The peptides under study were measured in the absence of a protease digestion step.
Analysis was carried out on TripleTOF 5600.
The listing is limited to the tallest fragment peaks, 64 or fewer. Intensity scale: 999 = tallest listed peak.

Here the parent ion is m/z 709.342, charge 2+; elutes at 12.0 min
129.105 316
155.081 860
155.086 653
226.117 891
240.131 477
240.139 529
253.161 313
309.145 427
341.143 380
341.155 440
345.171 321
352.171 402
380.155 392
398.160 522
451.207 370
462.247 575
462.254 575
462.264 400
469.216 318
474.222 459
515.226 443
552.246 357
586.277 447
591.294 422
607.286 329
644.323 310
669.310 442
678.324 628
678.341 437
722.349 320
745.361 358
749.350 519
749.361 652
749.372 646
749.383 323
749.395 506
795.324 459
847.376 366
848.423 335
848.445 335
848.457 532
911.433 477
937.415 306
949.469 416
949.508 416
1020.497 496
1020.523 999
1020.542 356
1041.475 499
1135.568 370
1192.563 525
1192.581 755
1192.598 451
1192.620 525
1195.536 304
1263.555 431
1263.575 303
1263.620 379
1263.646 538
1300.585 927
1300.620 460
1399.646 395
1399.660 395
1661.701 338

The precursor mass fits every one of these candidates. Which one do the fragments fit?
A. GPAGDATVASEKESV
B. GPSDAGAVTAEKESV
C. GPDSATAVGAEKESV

GPAGDATVASEKESV, labeled A. The b and y ions that match come to 17 for A, 6 for B and 6 for C.

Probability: 99%
Identified fragments: 155.081 = b2 | 226.117 = b3 | 341.143 = int. PAGD | 345.171 = int. SEK | 380.155 = b5-H2O | 398.160 = b5 | 451.207 = b6-H2O | 462.254 = y4 | 469.216 = b6 | 474.222 = int. SEKE | 552.246 = b7-H2O | 591.294 = y5 | 607.286 = b13++ | 669.310 = b8 | 678.324 = y6 | 722.349 = b9-H2O | 749.372 = y7 | 848.445 = y8 | 949.469 = y9 | 1020.523 = y10 | 1135.568 = y11 | 1192.563 = y12 | 1195.536 = b13-H2O | 1263.620 = y13 | 1300.585 = b14